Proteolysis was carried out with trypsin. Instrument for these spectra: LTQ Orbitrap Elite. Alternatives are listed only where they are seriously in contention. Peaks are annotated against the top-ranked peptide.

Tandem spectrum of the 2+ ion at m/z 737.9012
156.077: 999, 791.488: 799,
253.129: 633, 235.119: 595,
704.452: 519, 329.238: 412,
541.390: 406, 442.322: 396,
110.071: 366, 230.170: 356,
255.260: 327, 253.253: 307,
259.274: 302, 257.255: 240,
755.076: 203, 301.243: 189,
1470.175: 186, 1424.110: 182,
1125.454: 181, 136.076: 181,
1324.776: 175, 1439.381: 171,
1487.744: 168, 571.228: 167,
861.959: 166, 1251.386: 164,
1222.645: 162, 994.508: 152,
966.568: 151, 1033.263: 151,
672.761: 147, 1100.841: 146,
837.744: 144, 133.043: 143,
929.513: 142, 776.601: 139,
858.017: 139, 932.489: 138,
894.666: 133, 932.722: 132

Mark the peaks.
156.08 is y(1); 253.13 is y(2); 571.23 is y(5); 329.24 is b(1); 442.32 is b(2); 541.39 is b(3); 704.45 is b(4); 791.49 is b(5); 235.12 is y(2)-H2O; 301.24 is a(1); 110.07 is imm H; 133.04 is imm C(cam); 136.08 is imm Y; 230.17 is tag ion

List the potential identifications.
{"(+229.16)-VLVYSITGC(+57.02)PH": "near certain, 99%"}

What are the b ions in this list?
b1, b2, b3, b4 and b5.

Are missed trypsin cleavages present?
None present.

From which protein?
DEP domain-containing protein (MGAL_10B033962, A0A8B6E0F9), residues 50 to 60.

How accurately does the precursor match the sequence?
The deviation from the calculated m/z of 737.8999 is +1.7 ppm.